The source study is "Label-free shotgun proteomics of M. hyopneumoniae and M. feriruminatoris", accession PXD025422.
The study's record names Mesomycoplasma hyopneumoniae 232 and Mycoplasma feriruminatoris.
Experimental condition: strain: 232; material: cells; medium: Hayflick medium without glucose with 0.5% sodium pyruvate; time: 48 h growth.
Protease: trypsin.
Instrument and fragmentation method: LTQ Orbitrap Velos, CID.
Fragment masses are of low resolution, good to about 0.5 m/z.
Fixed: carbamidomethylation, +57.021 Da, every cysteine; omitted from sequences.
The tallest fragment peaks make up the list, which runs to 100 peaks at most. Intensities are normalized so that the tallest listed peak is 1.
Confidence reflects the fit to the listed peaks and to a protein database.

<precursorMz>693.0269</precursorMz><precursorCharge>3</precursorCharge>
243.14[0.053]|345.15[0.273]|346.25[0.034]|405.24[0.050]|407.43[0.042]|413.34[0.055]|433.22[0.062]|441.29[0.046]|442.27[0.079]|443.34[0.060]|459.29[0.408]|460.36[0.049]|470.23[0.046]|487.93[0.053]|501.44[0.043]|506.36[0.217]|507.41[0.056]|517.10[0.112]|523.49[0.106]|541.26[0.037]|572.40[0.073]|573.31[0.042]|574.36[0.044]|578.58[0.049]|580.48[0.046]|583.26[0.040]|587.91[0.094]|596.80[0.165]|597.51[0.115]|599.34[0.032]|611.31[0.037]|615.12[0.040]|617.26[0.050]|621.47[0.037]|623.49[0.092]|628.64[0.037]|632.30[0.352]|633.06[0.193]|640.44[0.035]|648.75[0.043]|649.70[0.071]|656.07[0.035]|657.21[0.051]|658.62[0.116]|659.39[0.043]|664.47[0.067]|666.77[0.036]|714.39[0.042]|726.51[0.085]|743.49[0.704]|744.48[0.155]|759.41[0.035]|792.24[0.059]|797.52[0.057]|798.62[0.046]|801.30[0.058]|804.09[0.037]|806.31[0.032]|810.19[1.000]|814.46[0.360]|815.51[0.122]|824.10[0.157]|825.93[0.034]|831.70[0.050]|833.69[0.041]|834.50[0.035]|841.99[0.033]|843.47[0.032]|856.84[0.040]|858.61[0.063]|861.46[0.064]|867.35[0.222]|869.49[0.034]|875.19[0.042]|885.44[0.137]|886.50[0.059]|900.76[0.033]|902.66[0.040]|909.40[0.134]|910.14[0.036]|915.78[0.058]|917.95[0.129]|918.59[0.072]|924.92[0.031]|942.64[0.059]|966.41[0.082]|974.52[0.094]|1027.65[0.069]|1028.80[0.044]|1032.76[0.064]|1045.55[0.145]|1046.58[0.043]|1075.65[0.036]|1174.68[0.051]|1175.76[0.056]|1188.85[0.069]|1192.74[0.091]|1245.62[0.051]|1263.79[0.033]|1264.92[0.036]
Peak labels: [(810.19, "b16++"), (743.49, "y7"), (459.29, "y4"), (814.46, "y8"), (632.30, "b12++"), (345.15, "y3"), (867.35, "b17++ or y9-H2O"), (596.80, "b11++"), (824.10, "y16++"), (744.48, "y7 iso1"), (1045.55, "b10"), (885.44, "y9"), (917.95, "y18++"), (815.51, "y8 iso1"), (517.10, "y10++"), (523.49, "b10++"), (974.52, "b9"), (587.91, "b11-H2O++"), (623.49, "b12-H2O++"), (1192.74, "b11"), (966.41, "b19++"), (442.27, "y4-NH3"), (572.40, "y5"), (861.46, "b8"), (886.50, "y9 iso1"), (243.14, "b2"), (1245.62, "b12-H2O"), (460.36, "y4 iso1"), (441.29, "y4-H2O"), (1046.58, "b10 iso1"), (714.39, "b7"), (1263.79, "b12"), (599.34, "b6")]
Top candidate: LESTPADFLAFAAGNLNPTK
Chance of being right: 99%
Other possibilities: none in contention
Modified residues: none; Mass error: +2.9 ppm; Explained intensity: 60%; Cleavages seen: 14 of 19; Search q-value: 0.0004; Source protein: Lipoprotein (mhp377, Q600S7); Neutral mass: 2076.059 Da